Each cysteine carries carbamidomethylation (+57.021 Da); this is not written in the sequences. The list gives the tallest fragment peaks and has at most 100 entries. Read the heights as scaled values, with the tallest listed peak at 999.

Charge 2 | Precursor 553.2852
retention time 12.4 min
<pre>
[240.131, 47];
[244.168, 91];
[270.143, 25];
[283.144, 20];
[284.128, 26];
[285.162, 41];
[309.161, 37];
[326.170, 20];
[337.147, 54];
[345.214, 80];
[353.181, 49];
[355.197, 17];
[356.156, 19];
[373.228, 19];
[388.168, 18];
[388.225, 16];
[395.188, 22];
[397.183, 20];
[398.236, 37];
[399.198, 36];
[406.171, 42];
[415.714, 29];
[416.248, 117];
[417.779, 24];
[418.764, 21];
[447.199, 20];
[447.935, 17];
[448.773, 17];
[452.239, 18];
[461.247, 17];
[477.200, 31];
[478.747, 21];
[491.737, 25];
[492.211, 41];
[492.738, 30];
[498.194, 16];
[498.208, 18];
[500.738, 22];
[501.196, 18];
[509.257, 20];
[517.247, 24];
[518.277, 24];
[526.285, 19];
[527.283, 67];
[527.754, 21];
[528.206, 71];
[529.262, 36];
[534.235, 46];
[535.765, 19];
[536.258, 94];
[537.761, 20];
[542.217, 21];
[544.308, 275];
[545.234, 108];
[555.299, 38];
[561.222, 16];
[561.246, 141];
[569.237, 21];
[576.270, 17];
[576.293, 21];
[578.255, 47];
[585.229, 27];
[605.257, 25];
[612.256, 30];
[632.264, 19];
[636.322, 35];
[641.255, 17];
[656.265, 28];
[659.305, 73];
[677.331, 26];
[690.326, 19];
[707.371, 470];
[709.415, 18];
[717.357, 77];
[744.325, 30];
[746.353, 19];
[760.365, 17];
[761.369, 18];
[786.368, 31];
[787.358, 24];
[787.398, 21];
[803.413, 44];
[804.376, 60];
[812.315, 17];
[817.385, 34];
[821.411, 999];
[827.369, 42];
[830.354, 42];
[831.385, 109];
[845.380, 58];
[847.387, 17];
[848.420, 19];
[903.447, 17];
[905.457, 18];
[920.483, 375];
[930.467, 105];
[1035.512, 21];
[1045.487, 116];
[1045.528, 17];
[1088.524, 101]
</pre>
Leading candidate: ANVNYQATPK (confidence 0.99)
Mods: none | Bond coverage: 7 of 9 | Protein: TonB-dependent receptor (CCNA_00858, A0A0H3C6P3) | Protein positions: 627-636 | Observed mass: 1104.556 Da
Matched peaks: 244.17 y2+, 270.14 ATP internal, 345.21 y3+, 398.24 y4-H2O+, 399.20 b4+, 406.17 NYQ internal, 416.25 y4+, 452.24 y8-NH3++, 509.26 y9-NH3++, 527.28 y5-NH3+, 544.31 y5+, 545.23 b5-NH3+, 690.33 b6+, 707.37 y6+, 744.33 b7-NH3+, 761.37 b7+, 803.41 y7-H2O+, 804.38 y7-NH3+, 821.41 y7+, 845.38 b8-NH3+, 903.45 y8-NH3+, 920.48 y8+

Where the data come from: Sample from Caulobacter vibrioides NA1000. Recorded for this sample: strain: NA1000; medium: PYE. Enzymatic digestion was performed using trypsin. The measurements were made on timsTOF Pro.